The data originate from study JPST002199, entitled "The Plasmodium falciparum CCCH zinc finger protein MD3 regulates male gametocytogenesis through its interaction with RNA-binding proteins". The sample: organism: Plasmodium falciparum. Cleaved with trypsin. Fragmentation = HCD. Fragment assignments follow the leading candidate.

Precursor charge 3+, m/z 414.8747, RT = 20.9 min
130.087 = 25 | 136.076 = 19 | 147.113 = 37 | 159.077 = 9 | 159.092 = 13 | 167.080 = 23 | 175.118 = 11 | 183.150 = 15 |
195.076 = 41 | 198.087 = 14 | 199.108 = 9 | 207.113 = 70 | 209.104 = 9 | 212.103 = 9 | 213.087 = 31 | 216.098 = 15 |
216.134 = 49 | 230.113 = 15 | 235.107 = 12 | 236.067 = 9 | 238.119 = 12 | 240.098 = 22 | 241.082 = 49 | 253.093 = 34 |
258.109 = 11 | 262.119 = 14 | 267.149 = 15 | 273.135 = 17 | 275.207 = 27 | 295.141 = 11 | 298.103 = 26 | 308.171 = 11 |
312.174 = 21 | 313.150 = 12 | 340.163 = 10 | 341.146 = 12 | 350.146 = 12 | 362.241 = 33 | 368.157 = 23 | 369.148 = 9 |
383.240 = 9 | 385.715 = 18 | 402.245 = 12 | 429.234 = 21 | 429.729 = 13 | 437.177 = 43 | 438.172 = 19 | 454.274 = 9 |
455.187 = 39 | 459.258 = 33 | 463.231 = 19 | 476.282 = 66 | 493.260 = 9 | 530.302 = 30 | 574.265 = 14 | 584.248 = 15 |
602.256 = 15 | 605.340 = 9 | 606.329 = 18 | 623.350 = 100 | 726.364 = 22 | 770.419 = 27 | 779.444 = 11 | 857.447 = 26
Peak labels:
ion	m/z
y1-NH3	130.087
y1	147.113
internal-AS	159.077
internal-GAS-H2O	198.087
internal-SF-CO	207.113
internal-GAS	216.098
internal-SK	216.134
a2	230.113
internal-SF	235.107
b2-H2O	240.098
b2-NH3	241.082
b2	258.109
internal-FN	262.119
internal-FF-CO	267.149
y2	275.207
internal-FF	295.141
b3-NH3	298.103
y5^2+	312.174
y3	362.241
b4-H2O	368.157
y6^2+	385.715
y7^2+	429.234
b5-H2O	455.187
y4-NH3	459.258
y4	476.282
y9^2+	493.260
b6-H2O	602.256
y5-H2O	605.340
y5-NH3	606.329
y5	623.350
y6	770.419
y7	857.447
Best match: QEGASFFNSKK
Chance of being right: 99%
Lower-ranked matches: none close
Mods: none
Molecular formula: C55H83N15O18
Bond coverage: 8 of 10
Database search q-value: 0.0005